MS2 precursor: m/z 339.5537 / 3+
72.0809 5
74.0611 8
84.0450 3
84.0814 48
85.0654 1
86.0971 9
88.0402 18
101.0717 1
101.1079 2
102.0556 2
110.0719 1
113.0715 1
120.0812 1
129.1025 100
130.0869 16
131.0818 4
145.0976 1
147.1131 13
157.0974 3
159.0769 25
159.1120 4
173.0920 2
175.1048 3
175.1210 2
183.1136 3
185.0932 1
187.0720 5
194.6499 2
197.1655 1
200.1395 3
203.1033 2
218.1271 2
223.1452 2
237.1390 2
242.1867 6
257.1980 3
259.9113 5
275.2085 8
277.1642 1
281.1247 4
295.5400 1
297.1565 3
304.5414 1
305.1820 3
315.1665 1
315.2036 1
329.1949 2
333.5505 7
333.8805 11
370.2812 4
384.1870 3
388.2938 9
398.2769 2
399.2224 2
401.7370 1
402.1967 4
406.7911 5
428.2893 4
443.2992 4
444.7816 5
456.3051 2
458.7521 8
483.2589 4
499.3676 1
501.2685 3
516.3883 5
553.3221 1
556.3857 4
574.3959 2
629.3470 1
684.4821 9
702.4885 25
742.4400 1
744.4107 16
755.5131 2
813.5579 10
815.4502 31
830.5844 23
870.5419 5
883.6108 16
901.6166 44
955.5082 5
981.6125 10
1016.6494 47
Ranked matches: {"DAKSVKIKK": "99%"}
Calculated monoisotopic mass: 1015.6390 Da
Precursor error: +0.3 ppm
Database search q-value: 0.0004
Organism: Homo sapiens
Peak assignments:
Imm-V	72.0809
y1++	74.0611
Imm-K-NH3	84.0814
Imm-L/I	86.0971
a1	88.0402
Imm-K	101.1079
y1-H2O	129.1025
y1-NH3	130.0869
y1	147.1131
a2	159.0769
b2	187.0720
y3++	194.6499
int. AK	200.1395
int. KI	242.1867
y2-H2O	257.1980
y2	275.2085
b3-H2O	297.1565
b3	315.1665
int. KSV	315.2036
p-H2O+++	333.5505
p-NH3+++	333.8805
y3-H2O	370.2812
b4-H2O	384.1870
y3	388.2938
b4	402.1967
y7-H2O++	406.7911
int. SVKI	428.2893
int. KSVK	443.2992
b5-H2O	483.2589
b5	501.2685
y4	516.3883
y6-H2O	684.4821
y6	702.4885
y7-NH3	813.5579
y7	830.5844
b8	870.5419
y8-H2O	883.6108
y8	901.6166
p	1016.6494

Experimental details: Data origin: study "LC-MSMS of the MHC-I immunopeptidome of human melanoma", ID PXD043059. Species of origin: Homo sapiens. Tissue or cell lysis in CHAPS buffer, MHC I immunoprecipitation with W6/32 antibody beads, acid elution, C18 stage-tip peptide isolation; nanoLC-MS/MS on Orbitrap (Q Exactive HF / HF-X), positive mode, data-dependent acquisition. The sample: extract: MHC class I immunoprecipitated peptides. Proteolytic digestion was not part of the sample preparation.